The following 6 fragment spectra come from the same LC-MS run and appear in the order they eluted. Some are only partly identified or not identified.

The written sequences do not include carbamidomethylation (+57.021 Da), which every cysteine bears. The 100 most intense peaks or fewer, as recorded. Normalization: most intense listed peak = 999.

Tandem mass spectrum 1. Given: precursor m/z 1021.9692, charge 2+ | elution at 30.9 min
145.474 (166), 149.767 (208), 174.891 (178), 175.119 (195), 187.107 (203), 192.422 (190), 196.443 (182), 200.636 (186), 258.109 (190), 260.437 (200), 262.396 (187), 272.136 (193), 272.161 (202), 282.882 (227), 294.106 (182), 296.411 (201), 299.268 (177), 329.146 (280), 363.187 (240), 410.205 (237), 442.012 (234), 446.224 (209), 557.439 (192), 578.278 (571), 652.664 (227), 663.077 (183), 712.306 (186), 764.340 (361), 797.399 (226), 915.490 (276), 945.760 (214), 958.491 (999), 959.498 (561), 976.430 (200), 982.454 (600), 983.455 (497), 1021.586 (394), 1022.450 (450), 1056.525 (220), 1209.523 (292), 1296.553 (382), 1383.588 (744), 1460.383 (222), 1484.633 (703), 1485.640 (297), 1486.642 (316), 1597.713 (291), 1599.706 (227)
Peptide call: no peptide assigned
Measured neutral mass: 2041.924 Da

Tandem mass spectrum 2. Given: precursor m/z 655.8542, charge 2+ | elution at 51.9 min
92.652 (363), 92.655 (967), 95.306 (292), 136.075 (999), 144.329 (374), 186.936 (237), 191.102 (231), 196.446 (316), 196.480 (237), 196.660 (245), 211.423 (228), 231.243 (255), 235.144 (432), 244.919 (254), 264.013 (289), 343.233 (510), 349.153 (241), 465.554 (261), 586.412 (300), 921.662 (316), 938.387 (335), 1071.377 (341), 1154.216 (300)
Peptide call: no reliable match
Measured neutral mass: 1309.694 Da

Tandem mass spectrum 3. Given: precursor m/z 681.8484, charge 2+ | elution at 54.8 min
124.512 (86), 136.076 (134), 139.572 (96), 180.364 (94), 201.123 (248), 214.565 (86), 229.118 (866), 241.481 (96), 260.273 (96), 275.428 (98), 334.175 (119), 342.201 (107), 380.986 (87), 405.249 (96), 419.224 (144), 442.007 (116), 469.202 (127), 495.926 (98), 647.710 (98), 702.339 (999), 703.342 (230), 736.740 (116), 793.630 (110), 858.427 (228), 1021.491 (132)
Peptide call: VEIYGVPADNASK (confidence 90%)
Modifications: none | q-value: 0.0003 | From protein: Phosphoinositide phospholipase C (PLCD1, A0A671XDQ2) | Location: 718-730 | Measured neutral mass: 1361.682 Da
Ions assigned: 419.224 -> y4, 702.339 -> y7, 858.427 -> y9, 1021.491 -> y10, 229.118 -> b2, 342.201 -> b3, 201.123 -> a2, 334.175 -> int(IYG), 469.202 -> int(PADNA), 136.076 -> immonium Y, 703.342 -> y7 iso1

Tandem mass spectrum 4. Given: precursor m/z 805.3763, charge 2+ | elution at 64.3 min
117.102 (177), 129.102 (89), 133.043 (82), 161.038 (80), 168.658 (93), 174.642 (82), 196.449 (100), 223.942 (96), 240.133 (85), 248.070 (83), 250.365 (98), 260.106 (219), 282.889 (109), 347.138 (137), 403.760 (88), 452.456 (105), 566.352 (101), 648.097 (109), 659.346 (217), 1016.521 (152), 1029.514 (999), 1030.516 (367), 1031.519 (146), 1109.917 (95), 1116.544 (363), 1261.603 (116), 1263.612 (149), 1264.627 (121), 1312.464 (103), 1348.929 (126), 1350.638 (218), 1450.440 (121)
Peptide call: VCSFSPCIEQVQR (confidence 90%)
Modifications: only the fixed ones | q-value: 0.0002 | From protein: tRNA (adenine(58)-N(1))-methyltransferase catalytic subunit TRMT61A (TRMT61A, A0A671XBG7) | Location: 203-215 | Measured neutral mass: 1608.738 Da
Ions assigned: 659.346 -> y5, 1029.514 -> y8, 1116.544 -> y9, 1263.612 -> y10, 1350.638 -> y11, 260.106 -> b2, 347.138 -> b3, 248.070 -> int(CS), 133.043 -> immonium C(cam), 1030.516 -> y8 iso1, 1031.519 -> y8 iso2

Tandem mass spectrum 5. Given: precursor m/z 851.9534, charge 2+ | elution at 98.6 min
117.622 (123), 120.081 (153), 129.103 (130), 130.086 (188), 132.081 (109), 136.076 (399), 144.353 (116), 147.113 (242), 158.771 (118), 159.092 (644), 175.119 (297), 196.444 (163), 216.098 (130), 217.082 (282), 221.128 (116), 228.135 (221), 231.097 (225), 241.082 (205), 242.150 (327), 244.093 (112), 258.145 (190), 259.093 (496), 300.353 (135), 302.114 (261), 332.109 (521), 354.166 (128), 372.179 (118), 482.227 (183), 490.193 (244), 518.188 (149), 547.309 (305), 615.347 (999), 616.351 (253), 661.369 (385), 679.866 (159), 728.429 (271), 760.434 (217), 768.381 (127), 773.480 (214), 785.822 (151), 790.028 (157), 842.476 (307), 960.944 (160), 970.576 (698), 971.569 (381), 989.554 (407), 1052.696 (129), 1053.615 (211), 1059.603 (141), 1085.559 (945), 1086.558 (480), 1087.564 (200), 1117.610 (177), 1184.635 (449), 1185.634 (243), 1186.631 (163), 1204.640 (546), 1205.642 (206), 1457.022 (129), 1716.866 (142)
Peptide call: no peptide assigned
Measured neutral mass: 1701.892 Da
A peptide near this m/z would explain some peaks: SEDWVDQNLPLTER (2+, m/z 851.41): 175.119 -> y1, 217.082 -> b2, 332.109 -> b3, 518.188 -> b4, 615.347 -> y5, 728.429 -> y6, 842.476 -> y7, 1085.559 -> y9, 1184.635 -> y10

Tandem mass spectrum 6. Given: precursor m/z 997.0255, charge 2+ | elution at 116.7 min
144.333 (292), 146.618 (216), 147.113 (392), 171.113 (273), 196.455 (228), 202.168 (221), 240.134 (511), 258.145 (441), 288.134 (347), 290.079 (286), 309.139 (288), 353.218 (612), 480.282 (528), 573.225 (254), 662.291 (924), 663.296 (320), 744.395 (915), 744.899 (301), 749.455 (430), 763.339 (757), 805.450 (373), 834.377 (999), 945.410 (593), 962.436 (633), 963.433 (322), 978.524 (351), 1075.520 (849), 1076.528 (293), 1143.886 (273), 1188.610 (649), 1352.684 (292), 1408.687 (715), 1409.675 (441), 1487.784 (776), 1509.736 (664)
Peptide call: AVSILTGYLIQATGPNSCK (confidence 99%)
Modifications: only the fixed ones | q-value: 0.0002 | From protein: START domain-containing protein 10 (stard14, A0A671UNT3) | Location: 152-170 | Measured neutral mass: 1992.036 Da
Ions assigned: 147.113 -> y1, 662.291 -> y6, 763.339 -> y7, 834.377 -> y8, 962.436 -> y9, 1075.520 -> y10, 1188.610 -> y11, 1408.687 -> y13, 1509.736 -> y14, 171.113 -> b2, 258.145 -> b3, 805.450 -> b8, 945.410 -> y9-NH3, 240.134 -> b3-H2O, 353.218 -> b4-H2O, 663.296 -> y6 iso1, 963.433 -> y9 iso1, 1076.528 -> y10 iso1

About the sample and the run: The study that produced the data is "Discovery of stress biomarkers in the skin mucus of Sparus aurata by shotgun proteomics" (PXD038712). The material is from Sparus aurata. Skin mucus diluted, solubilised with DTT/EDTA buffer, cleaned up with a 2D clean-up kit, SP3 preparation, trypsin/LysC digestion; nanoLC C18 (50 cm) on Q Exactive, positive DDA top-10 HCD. Experimental condition: material: skin mucus; treatment: hypoxia. enzyme=trypsin. What were the spectra measured on? Q Exactive.